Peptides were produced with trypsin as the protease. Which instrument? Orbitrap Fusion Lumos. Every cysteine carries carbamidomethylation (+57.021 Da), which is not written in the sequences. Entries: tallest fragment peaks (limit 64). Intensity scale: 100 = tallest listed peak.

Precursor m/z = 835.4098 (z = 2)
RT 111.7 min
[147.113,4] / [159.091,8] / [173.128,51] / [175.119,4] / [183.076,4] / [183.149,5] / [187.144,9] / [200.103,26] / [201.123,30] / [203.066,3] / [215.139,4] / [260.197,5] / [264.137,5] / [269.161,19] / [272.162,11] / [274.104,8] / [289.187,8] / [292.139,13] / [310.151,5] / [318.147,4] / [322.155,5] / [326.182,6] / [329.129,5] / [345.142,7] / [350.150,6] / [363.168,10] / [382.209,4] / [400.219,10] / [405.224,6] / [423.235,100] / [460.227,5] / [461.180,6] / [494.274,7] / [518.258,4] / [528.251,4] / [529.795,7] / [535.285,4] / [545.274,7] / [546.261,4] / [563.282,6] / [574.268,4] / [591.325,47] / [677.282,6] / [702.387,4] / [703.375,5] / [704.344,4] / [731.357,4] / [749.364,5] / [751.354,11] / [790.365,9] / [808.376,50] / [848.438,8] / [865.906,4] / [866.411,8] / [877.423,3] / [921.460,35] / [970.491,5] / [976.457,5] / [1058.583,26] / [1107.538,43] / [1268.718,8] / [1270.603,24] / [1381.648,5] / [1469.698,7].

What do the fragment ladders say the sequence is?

For the precursor at m/z 835.4098 in charge state 2+, the neutral mass is 1668.805 Da.

y series, reading in from the C-terminus, initial value water plus a proton (19.018):
y2 269.161: +250.143 = possibly H + L/I
y3 326.182: +57.021 = G
y4 423.235: +97.053 = P
y5 494.274: +71.039 = A
y6 591.325: +97.051 = P
y7 751.354: +160.029 = C(+57.02)
y8 808.376: +57.022 = G
y9 921.460: +113.084 = L/I
y10 1107.538: +186.078 = W
y11 1270.603: +163.065 = Y
y13 1469.698: +199.095 = possibly A + Q
What remains between the final y ion and the whole peptide (MH+)? 200.11 = possibly L/I + S, or T + V

Stepping through the b ions from the N-terminus, beginning from a proton (1.007):
b2 201.123: +200.116 = possibly L/I + S, or T + V
b3 272.162: +71.039 = A
b4 400.219: +128.057 = Q
b5 563.282: +163.063 = Y
b6 749.364: +186.082 = W

What the steps support is [200.116]AQYWLGCPAPG[250.143]; they leave the rest open. L stands for leucine or isoleucine, which have the same mass.

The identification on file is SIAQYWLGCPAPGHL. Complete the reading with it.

200.116: SI, 200.116 by calculation
250.143: HL, 250.143 by calculation
Peptide mass: 1668.808 Da (calculated).

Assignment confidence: confident, 99%
Marked peaks: 269.16 y2 +HL, 326.18 y3 +G, 423.24 y4 +P, 494.27 y5 +A, 591.33 y6 +P, 751.35 y7 +C, 808.38 y8 +G, 921.46 y9 +L, 1107.54 y10 +W, 1270.60 y11 +Y, 1469.70 y13 +AQ, 201.12 b2 +SI, 272.16 b3 +A, 400.22 b4 +Q, 563.28 b5 +Y, 749.36 b6 +W, 405.22 y4-H2O, 1381.65 y12-NH3, 382.21 b4-H2O, 545.27 b5-H2O, 546.26 b5-NH3, 731.36 b6-H2O, 173.13 a2, 535.29 a5, 200.10 int AQ, 292.14 int PGH, 322.16 int YW-CO, 329.13 int CPA, 350.15 int YW, 363.17 int AQY, 460.23 int PAPGH, 159.09 imm W